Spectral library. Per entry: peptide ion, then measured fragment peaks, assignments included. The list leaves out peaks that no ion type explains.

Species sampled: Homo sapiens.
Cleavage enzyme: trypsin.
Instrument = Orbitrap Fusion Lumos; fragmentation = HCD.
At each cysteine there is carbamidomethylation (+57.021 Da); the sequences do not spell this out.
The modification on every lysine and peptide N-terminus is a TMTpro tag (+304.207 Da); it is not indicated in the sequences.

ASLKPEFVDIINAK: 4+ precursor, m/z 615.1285
120.081 70 [immonium F]
199.107 25 [internal-PE-CO]
201.123 25 [internal-SL]
227.102 88 [internal-PE]
228.134 23 [internal-IN]
305.214 38 [intact tag]
362.170 27 [internal-FVD]
374.171 45 [internal-PEF]
376.251 32 [b1]
451.320 298 [y1]
463.283 24 [b2]
504.839 835 [b4²⁺]
522.357 174 [y2]
576.368 19 [b3]
588.266 149 [internal-PEFVD]
617.887 262 [b6²⁺]
619.374 78 [y3-NH3]
636.400 376 [y3]
691.421 193 [b7²⁺]
732.458 54 [y4-NH3]
740.955 79 [b8²⁺]
749.484 87 [y4]
789.461 13 [b9-H2O²⁺]
798.468 1000 [b9²⁺]
855.010 142 [b10²⁺]
1008.668 20 [b4]
Confidence: 99%

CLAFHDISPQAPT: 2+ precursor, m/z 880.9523
110.071 135 [immonium H]
217.118 457 [y2]
288.155 149 [y3]
297.155 532 [internal-PQA]
313.150 72 [internal-SPQ]
384.188 107 [internal-SPQA]
465.244 110 [b1]
513.266 140 [y5]
524.764 899 [b6²⁺]
525.265 1000 [b6²⁺ 13C]
578.329 164 [b2]
581.306 269 [b7²⁺]
581.807 375 [b7²⁺ 13C]
615.816 243 [b8-H2O²⁺]
624.822 358 [b8²⁺]
649.366 339 [b3]
737.377 92 [b10²⁺]
768.440 79 [a4]
796.434 445 [b4]
905.498 71 [a5]
933.493 175 [b5]
1048.520 416 [b6]
1161.604 176 [b7]
1162.606 216 [b7 13C]
1230.626 108 [b8-H2O]
1248.637 148 [b8]
Confidence: 99%

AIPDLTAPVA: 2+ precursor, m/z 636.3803
141.102 25 [internal-AP-CO]
169.097 37 [internal-AP]
169.134 564 [internal-PV-CO]
189.123 84 [y2]
197.128 470 [internal-PV]
213.087 77 [internal-PD]
215.139 17 [internal-LT]
268.166 50 [y3-H2O]
286.176 591 [y3]
305.215 51 [intact tag]
326.171 22 [internal-IPD]
348.257 47 [a1]
357.213 44 [y4]
376.252 463 [b1]
461.341 95 [a2]
489.336 1000 [b2]
498.256 15 [internal-PDLTA]
701.416 537 [b4]
786.505 21 [a5]
814.500 173 [b5]
887.552 16 [a6]
897.536 132 [b6-H2O]
915.547 177 [b6]
958.589 37 [a7]
968.573 84 [b7-H2O]
986.583 167 [b7]
Confidence: 99%

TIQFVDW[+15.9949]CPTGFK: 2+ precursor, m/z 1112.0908
305.215 192 [intact tag]
378.267 94 [a1]
406.263 616 [b1]
451.320 536 [y1]
491.352 67 [a2]
501.336 54 [b2-H2O]
519.346 351 [b2]
598.389 146 [y2]
619.407 73 [a3]
647.405 649 [b3]
655.410 386 [y3]
756.456 119 [y4]
766.483 92 [a4]
794.473 460 [b4]
835.504 59 [y5-H2O]
853.510 921 [y5]
893.541 290 [b5]
1008.568 1000 [b6]
1013.540 301 [y6]
1197.604 640 [y7-H2O]
1198.607 736 [y7-H2O 13C]
1210.641 119 [b7]
1215.618 111 [y7]
1330.639 115 [y8]
1331.640 142 [y8 13C]
1370.668 81 [b8]
Confidence: 90%

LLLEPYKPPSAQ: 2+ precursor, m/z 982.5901
305.214 270 [intact tag]
353.182 58 [internal-PPSA]
390.304 127 [a1]
402.198 91 [y4]
418.299 443 [b1]
499.251 1000 [y5]
531.383 353 [b2]
644.467 293 [b3]
693.426 244 [internal-PYK]
733.468 186 [b7²⁺]
745.515 79 [a4]
773.509 546 [b4]
822.468 73 [internal-EPYK]
931.553 121 [y6]
1033.626 86 [b6]
1191.669 226 [y8]
1192.671 298 [y8 13C]
1465.923 58 [b7]
Confidence: 99%

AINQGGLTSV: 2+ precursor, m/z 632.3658
118.086 32 [y1]
161.092 83 [internal-TS-CO]
171.076 85 [internal-TS-H2O]
187.108 30 [y2-H2O]
189.087 146 [internal-TS]
197.128 26 [internal-LT-H2O]
205.118 183 [y2]
215.139 62 [internal-LT]
228.134 23 [internal-IN]
243.109 58 [internal-NQ]
254.150 44 [internal-GLT-H2O]
272.161 52 [internal-GLT]
288.156 29 [y3-H2O]
305.214 19 [intact tag]
306.166 76 [y3]
329.182 45 [internal-GGLT]
348.257 34 [a1]
376.252 259 [b1]
461.341 27 [a2]
489.336 338 [b2]
603.379 299 [b3]
703.443 42 [a4]
731.438 206 [b4]
771.433 24 [b5-NH3]
788.459 185 [b5]
817.485 37 [a6]
828.454 138 [b6-NH3]
845.480 1000 [b6]
930.569 120 [a7]
941.537 24 [b7-NH3]
958.564 202 [b7]
1059.610 34 [b8]
Confidence: 99%